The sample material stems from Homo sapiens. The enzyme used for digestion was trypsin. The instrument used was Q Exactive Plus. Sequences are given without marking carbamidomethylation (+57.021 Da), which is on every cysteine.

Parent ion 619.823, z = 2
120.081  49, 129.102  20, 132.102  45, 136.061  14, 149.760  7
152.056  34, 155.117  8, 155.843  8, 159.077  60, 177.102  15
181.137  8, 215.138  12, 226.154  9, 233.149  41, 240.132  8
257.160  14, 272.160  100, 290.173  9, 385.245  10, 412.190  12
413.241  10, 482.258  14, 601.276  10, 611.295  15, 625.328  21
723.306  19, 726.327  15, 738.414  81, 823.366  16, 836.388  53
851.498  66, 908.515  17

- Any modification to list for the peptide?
  Yes. The peptide carries the following: phosphorylation on S3.

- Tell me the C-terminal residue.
  Leucine or isoleucine (L/I)

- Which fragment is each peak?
  y1 +L 132.102, y2 +T 233.149, y3 +G 290.173, b2 +KQ 257.160, b6 723.306, b7 +L 836.388, y2-H2O 215.138, y3-H2O 272.160, y4-H2O 385.245, b2-NH3 240.132, b6-H3PO4 625.328, b7-H3PO4 738.414, b8-H3PO4 851.498, b9-H3PO4 908.515, int. GT 159.077, int. LGEL 413.241

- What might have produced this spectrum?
  KQS(+79.97)LGELIGTL
Assignment confidence: firm
Other possibilities: -

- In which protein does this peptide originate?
  Triosephosphate isomerase (TPI1, P60174), residues 19 to 29.

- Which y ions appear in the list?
  y1, y2 and y3.